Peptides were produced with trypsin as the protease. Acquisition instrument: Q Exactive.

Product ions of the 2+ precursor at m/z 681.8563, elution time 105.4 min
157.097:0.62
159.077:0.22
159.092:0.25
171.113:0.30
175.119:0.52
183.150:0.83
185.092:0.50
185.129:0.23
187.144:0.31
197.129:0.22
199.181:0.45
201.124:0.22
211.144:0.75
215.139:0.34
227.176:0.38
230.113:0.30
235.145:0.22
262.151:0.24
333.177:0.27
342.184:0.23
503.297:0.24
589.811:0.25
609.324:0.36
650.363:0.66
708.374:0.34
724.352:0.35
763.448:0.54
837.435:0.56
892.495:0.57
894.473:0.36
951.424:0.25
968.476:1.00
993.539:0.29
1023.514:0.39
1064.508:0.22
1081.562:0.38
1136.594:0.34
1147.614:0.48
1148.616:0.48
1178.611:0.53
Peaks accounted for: a2 157.097 | b2 185.092 | y3 333.177 | int PLM 342.184 | y10^2+ 589.811 | y5 609.324 | y6 724.352 | y7 837.435 | y8 968.476 | y9 1081.562 | y10 1178.611
Ranking:
1. PSPLMIDYIADK (99%)
Modifications: none | Share of listed intensity explained: 32% | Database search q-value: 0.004 | Order not shown by the fragments: P1-S2, Y8-I9, A10-K12